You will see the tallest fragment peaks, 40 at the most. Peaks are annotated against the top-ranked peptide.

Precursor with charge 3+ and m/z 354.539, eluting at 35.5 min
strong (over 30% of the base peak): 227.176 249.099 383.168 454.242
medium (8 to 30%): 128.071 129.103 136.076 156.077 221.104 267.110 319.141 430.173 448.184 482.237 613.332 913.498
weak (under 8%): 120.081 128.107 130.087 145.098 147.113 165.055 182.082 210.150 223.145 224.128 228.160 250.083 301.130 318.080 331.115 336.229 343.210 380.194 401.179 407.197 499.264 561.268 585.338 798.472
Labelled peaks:
mz,ion
147.113,y1+
407.197,y3+
129.103,y1-H2O+
130.087,y1-NH3+
Ranking:
- KVSQVIMEK	75%

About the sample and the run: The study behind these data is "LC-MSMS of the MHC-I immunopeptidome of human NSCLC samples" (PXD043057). Organism: Homo sapiens. The sample: material: lung tumor tissue; clinical group: non-small cell lung carcinoma; extract: MHC class I immunoprecipitation (W6/32), eluted peptides. The peptides were analyzed without enzymatic digestion. Instrument | orbitrap.